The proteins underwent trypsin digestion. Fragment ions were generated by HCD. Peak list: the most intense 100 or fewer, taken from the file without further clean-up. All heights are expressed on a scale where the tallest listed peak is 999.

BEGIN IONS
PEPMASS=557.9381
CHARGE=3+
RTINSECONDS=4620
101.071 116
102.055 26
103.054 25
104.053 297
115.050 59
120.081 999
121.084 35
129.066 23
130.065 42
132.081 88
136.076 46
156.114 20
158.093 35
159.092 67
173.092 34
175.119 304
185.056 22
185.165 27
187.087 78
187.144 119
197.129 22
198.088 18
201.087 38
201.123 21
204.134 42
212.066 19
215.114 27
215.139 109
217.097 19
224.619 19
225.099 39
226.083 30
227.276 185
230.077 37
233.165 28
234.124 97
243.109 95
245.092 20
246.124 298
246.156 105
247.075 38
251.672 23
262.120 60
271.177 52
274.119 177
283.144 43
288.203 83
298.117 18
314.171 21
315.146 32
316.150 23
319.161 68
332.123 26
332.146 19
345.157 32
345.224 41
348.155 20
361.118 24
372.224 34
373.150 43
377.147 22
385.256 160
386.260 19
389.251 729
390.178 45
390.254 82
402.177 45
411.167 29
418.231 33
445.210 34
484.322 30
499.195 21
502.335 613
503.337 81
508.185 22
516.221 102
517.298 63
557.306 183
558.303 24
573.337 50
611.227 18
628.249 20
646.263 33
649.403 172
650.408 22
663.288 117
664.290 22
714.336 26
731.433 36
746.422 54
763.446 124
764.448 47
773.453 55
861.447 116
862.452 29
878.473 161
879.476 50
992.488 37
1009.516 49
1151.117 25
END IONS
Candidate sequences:
  SWQNFMDNFITIR (confidence 99%)
PTMs: none; Formula: C76H110N20O21S; Theoretical neutral mass: 1670.7875 Da; Mass error: +3.0 ppm; Bonds covered: 11 of 12; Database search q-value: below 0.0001; Precursor neutral mass: 1670.792 Da; Residues whose order the peaks leave open: S1-W2
Fragment ions:
  120.081 imm(F)
  389.251 y3
  502.335 y4
  175.119 y1
  246.124 a2
  104.053 imm(M)
  274.119 b2
  649.403 y5
  878.473 y7
  763.446 y6
  187.144 internal IT-CO
  663.288 b5
  101.071 imm(Q)
  861.447 y7-NH3
  215.139 internal IT
  516.221 b4
  234.124 internal NF-CO
  243.109 internal QN
  288.203 y2
  390.254 y3 iso1
  503.337 y4 iso1
  159.092 imm(W)
  262.120 internal NF
  746.422 y6-NH3
  271.177 y2-NH3
  879.476 y7 iso1
  1009.516 y8
  764.448 y6 iso1
  402.177 b3
  390.178 internal QNF
  247.075 internal MD
  992.488 y8-NH3
  230.077 internal DN
  158.093 y1-NH3
  121.084 imm(F) iso1
  372.224 y3-NH3
  646.263 b5-NH3
  315.146 internal WQ
  484.322 y4-H2O
  862.452 y7-NH3 iso1
  215.114 internal QN-CO
  361.118 internal MDN
  251.672 y4++
  197.129 internal IT-H2O
  508.185 internal NFMD
  377.147 internal DNF
  650.408 y5 iso1
  664.290 b5 iso1
  499.195 b4-NH3
Likely co-fragmented peptide: AEFYSEVLTIVVDGK [z=3] - b2 201.087, y2 204.134, y3 319.161, b3 348.155, y4 418.231, y5 517.298, y7 731.433